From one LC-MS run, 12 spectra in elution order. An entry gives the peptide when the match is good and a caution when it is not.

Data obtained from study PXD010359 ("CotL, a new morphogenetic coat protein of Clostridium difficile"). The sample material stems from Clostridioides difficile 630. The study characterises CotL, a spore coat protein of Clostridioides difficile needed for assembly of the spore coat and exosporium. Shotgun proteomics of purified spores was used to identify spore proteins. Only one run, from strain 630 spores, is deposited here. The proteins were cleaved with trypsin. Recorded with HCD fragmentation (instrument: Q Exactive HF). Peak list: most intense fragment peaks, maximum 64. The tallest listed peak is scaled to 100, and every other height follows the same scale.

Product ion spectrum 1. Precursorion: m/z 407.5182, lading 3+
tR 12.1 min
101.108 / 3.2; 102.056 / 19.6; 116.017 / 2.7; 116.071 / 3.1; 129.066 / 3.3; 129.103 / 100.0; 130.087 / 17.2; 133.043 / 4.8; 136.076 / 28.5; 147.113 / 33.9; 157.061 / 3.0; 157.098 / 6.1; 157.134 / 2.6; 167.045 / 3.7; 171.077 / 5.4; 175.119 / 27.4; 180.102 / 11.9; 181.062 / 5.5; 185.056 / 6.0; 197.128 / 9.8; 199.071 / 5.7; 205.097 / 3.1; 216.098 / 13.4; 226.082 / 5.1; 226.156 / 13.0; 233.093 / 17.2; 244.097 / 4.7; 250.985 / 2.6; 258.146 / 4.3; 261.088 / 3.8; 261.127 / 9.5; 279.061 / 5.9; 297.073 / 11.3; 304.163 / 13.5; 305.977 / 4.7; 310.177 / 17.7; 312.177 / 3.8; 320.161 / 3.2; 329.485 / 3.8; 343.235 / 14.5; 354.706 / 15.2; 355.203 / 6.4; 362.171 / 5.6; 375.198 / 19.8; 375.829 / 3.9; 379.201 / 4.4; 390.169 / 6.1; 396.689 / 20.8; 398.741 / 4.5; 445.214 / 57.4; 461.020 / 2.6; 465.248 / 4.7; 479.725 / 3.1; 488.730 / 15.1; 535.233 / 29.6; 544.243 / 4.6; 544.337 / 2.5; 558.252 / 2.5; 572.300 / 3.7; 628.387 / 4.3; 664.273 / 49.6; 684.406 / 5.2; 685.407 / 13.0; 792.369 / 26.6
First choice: NESPKEC(+57.02)AER picked at isotope +1
Match confidence: almost certain
Protein: Hydrolase, NUDIX family (nudF, Q18B82); Precursor neutral mass: 1219.533 Da (M+1 peak)
Annotated peaks: {"immonium K": 101.108, "immonium E": 102.056, "immonium C(cam)": 133.043, "y1": 175.119, "a2": 216.098, "b2-H2O": 226.082, "b2": 244.097, "y2": 304.163, "y3": 375.198, "y6++": 396.689, "y7++": 445.214, "y8-H2O++": 479.725, "y8++": 488.730, "y4": 535.233, "y9-H2O++": 544.243, "y5": 664.273, "y6": 792.369}

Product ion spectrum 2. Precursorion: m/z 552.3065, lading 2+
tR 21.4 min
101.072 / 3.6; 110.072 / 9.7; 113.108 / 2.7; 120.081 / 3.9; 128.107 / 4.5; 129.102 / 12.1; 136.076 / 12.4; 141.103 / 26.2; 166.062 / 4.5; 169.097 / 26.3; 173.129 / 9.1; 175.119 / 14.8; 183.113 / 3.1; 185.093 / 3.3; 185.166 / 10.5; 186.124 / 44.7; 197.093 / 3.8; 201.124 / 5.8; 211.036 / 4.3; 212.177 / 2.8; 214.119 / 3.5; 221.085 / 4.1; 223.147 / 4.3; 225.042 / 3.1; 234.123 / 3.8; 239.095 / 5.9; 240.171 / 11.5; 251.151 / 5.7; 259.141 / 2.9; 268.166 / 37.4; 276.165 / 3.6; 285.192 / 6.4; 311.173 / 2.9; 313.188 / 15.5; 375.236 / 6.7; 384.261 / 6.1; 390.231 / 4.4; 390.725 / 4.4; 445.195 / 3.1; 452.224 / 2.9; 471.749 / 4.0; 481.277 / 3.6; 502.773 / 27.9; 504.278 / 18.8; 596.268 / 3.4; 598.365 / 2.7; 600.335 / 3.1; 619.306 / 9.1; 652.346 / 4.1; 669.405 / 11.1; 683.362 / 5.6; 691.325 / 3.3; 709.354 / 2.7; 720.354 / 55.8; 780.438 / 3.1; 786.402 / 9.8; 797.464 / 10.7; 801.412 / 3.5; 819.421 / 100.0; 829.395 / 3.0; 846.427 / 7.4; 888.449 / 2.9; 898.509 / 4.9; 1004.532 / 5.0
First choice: VK(+57.02)VTDEVTR
Match confidence: highly likely
Protein: Spore coat protein (sipL, Q181G7); Precursor neutral mass: 1102.598 Da
Annotated peaks: {"int(VT-CO)": 173.129, "y1": 175.119, "int(VT-H2O)": 183.113, "int(VT)": 201.124, "y2-NH3": 259.141, "b2-NH3": 268.166, "y2": 276.165, "b2": 285.192, "y3": 375.236, "b3": 384.261, "int(VTDE)": 445.195, "y8++": 502.773, "y4": 504.278, "b5": 600.335, "y5": 619.306, "y6": 720.354, "y7-H2O": 801.412, "y7": 819.421, "y8": 1004.532}

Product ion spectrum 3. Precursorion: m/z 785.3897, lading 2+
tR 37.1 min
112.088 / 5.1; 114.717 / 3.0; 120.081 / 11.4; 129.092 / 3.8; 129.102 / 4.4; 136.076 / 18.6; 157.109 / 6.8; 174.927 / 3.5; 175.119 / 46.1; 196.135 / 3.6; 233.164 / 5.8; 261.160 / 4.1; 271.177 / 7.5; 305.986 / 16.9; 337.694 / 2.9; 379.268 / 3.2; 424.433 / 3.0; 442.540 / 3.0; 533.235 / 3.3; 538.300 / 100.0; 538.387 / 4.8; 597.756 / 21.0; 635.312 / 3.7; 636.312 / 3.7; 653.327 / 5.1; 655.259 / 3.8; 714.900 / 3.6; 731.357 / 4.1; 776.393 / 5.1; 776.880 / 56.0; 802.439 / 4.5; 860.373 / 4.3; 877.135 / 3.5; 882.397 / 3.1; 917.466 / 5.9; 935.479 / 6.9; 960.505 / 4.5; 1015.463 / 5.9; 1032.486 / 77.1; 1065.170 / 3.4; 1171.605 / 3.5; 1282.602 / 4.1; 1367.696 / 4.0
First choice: RQNFGQVSN(+0.98)SYIR
Match confidence: more likely than not
Precursor neutral mass: 1568.765 Da
Annotated peaks: {"immonium R-NH3": 112.088, "immonium F": 120.081, "immonium Y": 136.076, "y1-H2O": 157.109, "y1": 175.119, "y2-NH3": 271.177, "y4": 538.300, "y5-H2O": 635.312, "y5": 653.327, "b6": 731.357, "p-H2O++": 776.393, "p-NH3++": 776.880, "b8": 917.466, "b9-NH3": 1015.463, "b9": 1032.486}

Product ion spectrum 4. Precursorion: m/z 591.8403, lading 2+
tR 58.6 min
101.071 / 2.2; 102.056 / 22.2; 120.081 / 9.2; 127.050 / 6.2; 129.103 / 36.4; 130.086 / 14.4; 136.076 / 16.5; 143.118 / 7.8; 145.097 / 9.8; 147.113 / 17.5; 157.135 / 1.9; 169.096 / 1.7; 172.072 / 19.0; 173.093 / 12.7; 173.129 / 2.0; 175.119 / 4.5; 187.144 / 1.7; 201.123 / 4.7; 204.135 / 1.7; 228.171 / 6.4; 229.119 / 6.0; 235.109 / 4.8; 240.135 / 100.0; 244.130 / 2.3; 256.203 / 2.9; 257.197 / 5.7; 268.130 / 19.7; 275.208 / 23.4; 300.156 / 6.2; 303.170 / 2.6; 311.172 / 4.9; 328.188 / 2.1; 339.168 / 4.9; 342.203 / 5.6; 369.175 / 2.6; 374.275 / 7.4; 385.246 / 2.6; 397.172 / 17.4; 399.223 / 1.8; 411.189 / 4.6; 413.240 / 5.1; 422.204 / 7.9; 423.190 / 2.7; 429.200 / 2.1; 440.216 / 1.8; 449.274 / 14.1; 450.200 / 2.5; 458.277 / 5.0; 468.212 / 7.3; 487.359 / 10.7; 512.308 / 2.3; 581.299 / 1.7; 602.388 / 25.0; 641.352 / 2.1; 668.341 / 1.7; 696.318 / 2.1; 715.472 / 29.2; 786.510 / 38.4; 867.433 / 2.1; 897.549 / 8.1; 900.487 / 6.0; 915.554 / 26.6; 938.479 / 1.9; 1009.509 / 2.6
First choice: D(-18.01)GIEALDLVKK
Match confidence: highly likely
Precursor neutral mass: 1181.666 Da
Annotated peaks: {"immonium E": 102.056, "a2": 127.050, "y1-H2O": 129.103, "y1-NH3": 130.086, "y1": 147.113, "int(LD-CO)": 201.123, "int(VK)": 228.171, "int(LD)": 229.119, "a3": 240.135, "y2-H2O": 257.197, "b3": 268.130, "y2": 275.208, "int(GIE)": 300.156, "int(DLV)": 328.188, "int(LDL)": 342.203, "a4": 369.175, "y3": 374.275, "y7-NH3++": 385.246, "b4": 397.172, "int(ALDL)": 413.240, "int(EALD)": 429.200, "a5": 440.216, "y8-H2O++": 449.274, "b5-H2O": 450.200, "y8++": 458.277, "b5": 468.212, "y4": 487.359, "b6": 581.299, "y5": 602.388, "b7": 696.318, "y6": 715.472, "y7": 786.510, "y8-H2O": 897.549, "y8": 915.554}

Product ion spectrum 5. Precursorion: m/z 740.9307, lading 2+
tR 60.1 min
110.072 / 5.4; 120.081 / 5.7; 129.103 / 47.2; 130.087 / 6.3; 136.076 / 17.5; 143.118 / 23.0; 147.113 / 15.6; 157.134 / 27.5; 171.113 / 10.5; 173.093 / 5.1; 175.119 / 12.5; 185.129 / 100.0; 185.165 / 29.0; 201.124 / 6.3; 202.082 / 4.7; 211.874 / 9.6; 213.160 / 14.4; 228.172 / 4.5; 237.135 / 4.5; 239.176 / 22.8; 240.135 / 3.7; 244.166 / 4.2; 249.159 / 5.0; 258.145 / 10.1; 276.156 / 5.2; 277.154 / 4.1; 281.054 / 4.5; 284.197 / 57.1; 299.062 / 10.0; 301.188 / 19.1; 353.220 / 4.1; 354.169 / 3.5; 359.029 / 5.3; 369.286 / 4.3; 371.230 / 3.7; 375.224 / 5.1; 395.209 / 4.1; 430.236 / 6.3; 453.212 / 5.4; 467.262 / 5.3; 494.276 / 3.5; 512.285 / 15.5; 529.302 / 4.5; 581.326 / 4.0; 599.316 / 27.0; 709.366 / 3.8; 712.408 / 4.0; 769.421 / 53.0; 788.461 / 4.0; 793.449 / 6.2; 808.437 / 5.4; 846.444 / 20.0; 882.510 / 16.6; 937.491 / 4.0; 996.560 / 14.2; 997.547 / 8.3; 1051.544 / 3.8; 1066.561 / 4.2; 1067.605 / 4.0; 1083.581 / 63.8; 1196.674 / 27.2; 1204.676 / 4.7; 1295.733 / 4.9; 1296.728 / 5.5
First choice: IAVISNIGLSHVEK picked at isotope +1
Match confidence: almost certain
Protein: UDP-N-acetylmuramoyl-tripeptide--D-alanyl-D-alanine ligase (murF, Q182Y9); Precursor neutral mass: 1479.847 Da (M+1 peak)
Annotated peaks: {"immonium H": 110.072, "y1-H2O": 129.103, "y1-NH3": 130.087, "int(AV-CO)": 143.118, "y1": 147.113, "a2": 157.134, "int(AV)": 171.113, "b2": 185.129, "int(VI-CO)": 185.165, "int(IS)": 201.124, "int(SN)": 202.082, "int(VI)": 213.160, "int(HV)": 237.135, "y2-H2O": 258.145, "y2": 276.156, "b3": 284.197, "int(AVIS)": 371.230, "y3": 375.224, "int(SHVE)": 453.212, "y4-H2O": 494.276, "y4": 512.285, "b6-NH3": 581.326, "y5": 599.316, "y6": 712.408, "y7": 769.421, "y8": 882.510, "y9": 996.560, "y10-NH3": 1066.561, "y10": 1083.581, "y11": 1196.674, "y12": 1295.733, "y12 13C": 1296.728}

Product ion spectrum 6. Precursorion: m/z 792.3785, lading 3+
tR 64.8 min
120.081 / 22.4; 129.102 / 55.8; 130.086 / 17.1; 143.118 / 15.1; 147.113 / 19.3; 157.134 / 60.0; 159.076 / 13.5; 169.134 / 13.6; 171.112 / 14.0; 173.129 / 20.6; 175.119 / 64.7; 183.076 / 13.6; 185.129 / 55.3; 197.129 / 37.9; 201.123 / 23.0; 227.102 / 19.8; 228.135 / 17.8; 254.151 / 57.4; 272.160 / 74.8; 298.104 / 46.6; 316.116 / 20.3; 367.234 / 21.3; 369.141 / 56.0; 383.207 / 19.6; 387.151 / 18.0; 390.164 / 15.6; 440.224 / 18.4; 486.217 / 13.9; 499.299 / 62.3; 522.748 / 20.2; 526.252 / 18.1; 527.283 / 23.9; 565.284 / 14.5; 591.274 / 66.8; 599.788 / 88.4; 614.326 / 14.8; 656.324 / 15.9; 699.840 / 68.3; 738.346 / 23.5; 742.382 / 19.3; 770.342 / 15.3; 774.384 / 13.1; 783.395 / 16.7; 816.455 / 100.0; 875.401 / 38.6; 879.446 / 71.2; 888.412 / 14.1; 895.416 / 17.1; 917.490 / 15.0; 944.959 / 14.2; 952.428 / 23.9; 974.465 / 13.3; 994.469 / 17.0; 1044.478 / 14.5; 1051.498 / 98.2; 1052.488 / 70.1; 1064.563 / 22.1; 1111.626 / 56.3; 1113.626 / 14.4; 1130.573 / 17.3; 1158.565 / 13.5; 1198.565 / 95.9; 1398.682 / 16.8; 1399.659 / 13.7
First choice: EADAVVSC(+57.02)GQGNLVVHFPAM(+15.99)EK picked at isotope +1
Match confidence: highly likely
Protein: Glycine/sarcosine/betaine reductase complex,protein B, alpha and beta subunits (CD630_17400, Q186U8); Precursor neutral mass: 2374.114 Da (M+1 peak)
Annotated peaks: {"immonium F": 120.081, "y1-H2O": 129.102, "y1-NH3": 130.086, "y1": 147.113, "b2-H2O": 183.076, "b3-H2O": 298.104, "b3": 316.116, "b4-H2O": 369.141, "b4": 387.151, "b5": 486.217, "y5-CH4SO": 527.283, "y5": 591.274, "y6": 738.346, "y7": 875.401, "y16++": 895.416, "y17++": 944.959, "y8": 974.465}

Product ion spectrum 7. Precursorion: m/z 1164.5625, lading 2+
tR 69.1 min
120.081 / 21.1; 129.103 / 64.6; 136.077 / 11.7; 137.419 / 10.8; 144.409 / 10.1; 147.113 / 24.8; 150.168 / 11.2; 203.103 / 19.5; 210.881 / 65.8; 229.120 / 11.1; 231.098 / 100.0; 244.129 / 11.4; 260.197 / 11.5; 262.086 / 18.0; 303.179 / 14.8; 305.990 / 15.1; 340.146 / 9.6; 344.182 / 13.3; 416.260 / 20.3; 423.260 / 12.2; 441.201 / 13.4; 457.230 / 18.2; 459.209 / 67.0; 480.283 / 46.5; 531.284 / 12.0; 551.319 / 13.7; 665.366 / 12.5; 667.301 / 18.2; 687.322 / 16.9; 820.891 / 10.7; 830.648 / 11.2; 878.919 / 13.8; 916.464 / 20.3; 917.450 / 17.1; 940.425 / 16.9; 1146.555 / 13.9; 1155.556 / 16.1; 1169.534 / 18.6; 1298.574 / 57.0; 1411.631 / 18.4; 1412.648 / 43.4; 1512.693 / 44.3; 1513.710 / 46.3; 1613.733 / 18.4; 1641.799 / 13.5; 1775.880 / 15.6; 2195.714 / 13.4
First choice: TELDLDKTIEETC(+57.02)NNAGYLK picked at isotope +1
Match confidence: almost certain
Protein: VWA containing CoxE family protein (CD630_22480, Q185C4); Precursor neutral mass: 2327.110 Da (M+1 peak)
Annotated peaks: {"y1-H2O": 129.103, "immonium Y": 136.077, "y1": 147.113, "a2": 203.103, "int(LD)": 229.120, "b2": 231.098, "int(DK)": 244.129, "y2": 260.197, "int(TC(+57.02))": 262.086, "b3": 344.182, "y3": 423.260, "b4-H2O": 441.201, "int(LDLD)": 457.230, "b4": 459.209, "y4": 480.283, "y5": 551.319, "y6": 665.366, "b6": 687.322, "b8": 916.464, "p-NH3++": 1155.556, "y10": 1169.534, "y11": 1298.574, "y13": 1512.693}

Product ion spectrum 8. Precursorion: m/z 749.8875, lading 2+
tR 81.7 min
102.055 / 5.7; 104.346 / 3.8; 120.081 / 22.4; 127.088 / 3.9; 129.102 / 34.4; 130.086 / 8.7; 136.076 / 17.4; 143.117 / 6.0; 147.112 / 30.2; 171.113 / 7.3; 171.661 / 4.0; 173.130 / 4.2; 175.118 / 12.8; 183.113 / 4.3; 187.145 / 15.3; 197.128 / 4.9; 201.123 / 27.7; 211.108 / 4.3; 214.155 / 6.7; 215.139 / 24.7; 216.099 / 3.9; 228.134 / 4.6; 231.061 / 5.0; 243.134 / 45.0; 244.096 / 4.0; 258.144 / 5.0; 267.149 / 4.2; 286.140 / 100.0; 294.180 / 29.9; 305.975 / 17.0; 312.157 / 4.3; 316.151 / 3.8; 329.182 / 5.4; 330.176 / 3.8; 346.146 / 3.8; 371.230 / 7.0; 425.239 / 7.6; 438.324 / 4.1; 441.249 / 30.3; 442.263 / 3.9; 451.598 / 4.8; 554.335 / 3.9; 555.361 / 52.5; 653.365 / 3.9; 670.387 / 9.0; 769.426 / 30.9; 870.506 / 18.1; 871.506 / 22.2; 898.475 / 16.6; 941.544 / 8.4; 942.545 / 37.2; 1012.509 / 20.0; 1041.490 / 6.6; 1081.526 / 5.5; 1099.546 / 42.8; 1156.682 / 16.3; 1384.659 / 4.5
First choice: LGDLSNETNLFFK picked at isotope +1
Match confidence: almost certain
Protein: DNA recombination protein Tn1549-like,CTn5-Orf24 (CD630_18650, Q187H6); Precursor neutral mass: 1497.760 Da (M+1 peak)
Annotated peaks: {"immonium E": 102.055, "immonium F": 120.081, "y1-H2O": 129.102, "y1-NH3": 130.086, "a2": 143.117, "y1": 147.112, "b2": 171.113, "int(LS-CO)": 173.130, "int(LS-H2O)": 183.113, "int(LS)": 201.123, "int(TN)": 216.099, "int(NL)": 228.134, "a3": 258.144, "b3": 286.140, "y2": 294.180, "int(DLS)": 316.151, "int(TNL)": 329.182, "y3": 441.249, "y4": 554.335, "y6": 769.426, "y7": 898.475, "y8": 1012.509, "y9-H2O": 1081.526, "y9": 1099.546, "y12": 1384.659}

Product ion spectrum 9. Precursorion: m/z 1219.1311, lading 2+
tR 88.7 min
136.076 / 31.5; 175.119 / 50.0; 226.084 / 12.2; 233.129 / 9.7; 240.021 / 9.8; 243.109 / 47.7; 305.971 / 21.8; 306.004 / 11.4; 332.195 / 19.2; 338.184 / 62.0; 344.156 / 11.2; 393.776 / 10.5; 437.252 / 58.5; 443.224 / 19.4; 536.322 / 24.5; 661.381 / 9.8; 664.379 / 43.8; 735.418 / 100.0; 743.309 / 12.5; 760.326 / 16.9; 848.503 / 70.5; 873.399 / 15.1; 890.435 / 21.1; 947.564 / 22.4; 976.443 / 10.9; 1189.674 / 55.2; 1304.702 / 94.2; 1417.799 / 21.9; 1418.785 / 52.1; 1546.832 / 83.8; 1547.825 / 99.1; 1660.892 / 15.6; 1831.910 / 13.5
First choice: VTNQYGNIEIDNQVIAQVVYR picked at isotope +1
Match confidence: almost certain
Protein: Asp23/Gls24 family envelope stress response protein (CD630_25620, Q182Q1); Precursor neutral mass: 2436.248 Da (M+1 peak)
Annotated peaks: {"immonium Y": 136.076, "y1": 175.119, "int(NQ)": 243.109, "y2": 338.184, "int(TNQ)": 344.156, "y3": 437.252, "b4": 443.224, "y4": 536.322, "y5": 664.379, "y6": 735.418, "b7-NH3": 760.326, "y7": 848.503, "b8": 890.435, "y8": 947.564, "y10": 1189.674, "y11": 1304.702, "y12": 1417.799, "y13": 1546.832, "y13 13C": 1547.825}

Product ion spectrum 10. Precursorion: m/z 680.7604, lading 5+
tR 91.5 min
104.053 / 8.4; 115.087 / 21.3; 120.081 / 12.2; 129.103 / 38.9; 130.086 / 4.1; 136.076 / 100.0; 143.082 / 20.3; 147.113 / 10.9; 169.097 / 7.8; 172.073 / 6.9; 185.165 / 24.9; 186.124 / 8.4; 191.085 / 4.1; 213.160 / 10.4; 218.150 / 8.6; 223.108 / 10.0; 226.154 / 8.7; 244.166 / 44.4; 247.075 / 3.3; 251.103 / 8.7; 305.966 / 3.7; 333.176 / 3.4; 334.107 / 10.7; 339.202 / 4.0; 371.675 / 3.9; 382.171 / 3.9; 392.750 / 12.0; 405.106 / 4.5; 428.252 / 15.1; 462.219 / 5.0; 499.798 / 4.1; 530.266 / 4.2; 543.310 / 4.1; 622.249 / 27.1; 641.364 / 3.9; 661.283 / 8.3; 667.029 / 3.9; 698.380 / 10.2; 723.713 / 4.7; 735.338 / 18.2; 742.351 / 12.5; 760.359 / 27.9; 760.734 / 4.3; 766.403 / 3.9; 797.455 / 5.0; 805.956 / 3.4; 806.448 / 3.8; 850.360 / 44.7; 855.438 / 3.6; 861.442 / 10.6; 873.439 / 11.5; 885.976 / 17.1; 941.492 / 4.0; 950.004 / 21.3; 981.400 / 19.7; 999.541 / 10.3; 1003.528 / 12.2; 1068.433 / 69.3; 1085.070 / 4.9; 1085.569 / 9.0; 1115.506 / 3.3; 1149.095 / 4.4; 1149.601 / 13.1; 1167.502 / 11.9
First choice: AAYSSGKPALGVGAGNVQC(+57.02)IIDRDVDIKEAVPK picked at isotope +1
Match confidence: highly likely
Protein: Succinate-semialdehyde dehydrogenase (NAD(P)+) (sucD, Q185L7); Precursor neutral mass: 3398.766 Da (M+1 peak)
Annotated peaks: {"a2": 115.087, "y1-H2O": 129.103, "y1-NH3": 130.086, "immonium Y": 136.076, "b2": 143.082, "y1": 147.113, "y2-H2O": 226.154, "y2": 244.166, "int(PALG)": 339.202, "y7++": 392.750, "int(KEAV)": 428.252, "y9++": 499.798, "y5": 543.310, "y19+++": 723.713, "y21+++": 766.403, "y14-NH3++": 797.455, "y14++": 805.956, "y15++": 885.976, "y16-NH3++": 941.492, "y16++": 950.004, "y17++": 999.541, "b11": 1003.528, "y19++": 1085.070, "b12-NH3": 1085.569, "y21++": 1149.095, "y21++ 13C": 1149.601}

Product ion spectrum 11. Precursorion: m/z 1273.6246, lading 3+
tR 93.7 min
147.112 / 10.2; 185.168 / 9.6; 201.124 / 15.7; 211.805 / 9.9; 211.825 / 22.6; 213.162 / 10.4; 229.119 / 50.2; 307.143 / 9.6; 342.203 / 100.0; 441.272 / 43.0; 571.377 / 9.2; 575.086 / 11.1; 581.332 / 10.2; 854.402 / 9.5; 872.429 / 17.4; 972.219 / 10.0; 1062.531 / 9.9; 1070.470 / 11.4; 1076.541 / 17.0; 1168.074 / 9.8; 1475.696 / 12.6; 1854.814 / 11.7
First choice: DIIVLSAGC(+57.02)STGGLENVGLMSPGAEELAGENLKEVC(+57.02)K picked at isotope +1
Match confidence: about even
Alternatives: DIIVLSAGC(+57.02)STGGLEN(+0.98)VGLMSPGAEELAGENLKEVC(+57.02)K (less likely)
Deamidation and a 13C precursor both add about 1 Da.
Precursor neutral mass: 3817.852 Da (M+1 peak)
Annotated peaks (best match): {"y1": 147.112, "a2": 201.124, "int(IV)": 213.162, "b2": 229.119, "y2": 307.143, "b3": 342.203, "b4": 441.272, "y16++": 872.429, "y9": 1076.541}

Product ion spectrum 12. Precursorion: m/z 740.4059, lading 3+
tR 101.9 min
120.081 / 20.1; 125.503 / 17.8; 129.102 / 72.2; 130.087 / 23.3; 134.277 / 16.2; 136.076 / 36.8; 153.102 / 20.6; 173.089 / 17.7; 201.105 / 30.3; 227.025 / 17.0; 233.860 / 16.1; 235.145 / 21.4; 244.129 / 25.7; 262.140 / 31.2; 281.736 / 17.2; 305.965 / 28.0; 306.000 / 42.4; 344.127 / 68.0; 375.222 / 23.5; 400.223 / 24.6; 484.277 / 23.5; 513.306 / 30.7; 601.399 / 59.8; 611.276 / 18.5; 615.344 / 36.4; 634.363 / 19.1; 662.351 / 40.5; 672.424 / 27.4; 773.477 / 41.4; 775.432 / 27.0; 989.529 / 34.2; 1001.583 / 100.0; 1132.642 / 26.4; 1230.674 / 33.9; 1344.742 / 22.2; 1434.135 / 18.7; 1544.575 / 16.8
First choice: VYKDGVIVDPMDLTALLLDK picked at isotope +1
Match confidence: almost certain
Protein: phosphoribosylaminoimidazolesuccinocarboxamide synthase (CD630_04890, Q188T0); Precursor neutral mass: 2218.196 Da (M+1 peak)
Annotated peaks: {"y1-H2O": 129.102, "y1-NH3": 130.087, "immonium Y": 136.076, "a2": 235.145, "y2-H2O": 244.129, "y2": 262.140, "int(DPM)": 344.127, "y3": 375.222, "y5": 601.399, "y11++": 615.344, "b6": 662.351, "y6": 672.424, "y7": 773.477, "b7": 775.432, "b9": 989.529, "y9": 1001.583, "y10": 1132.642}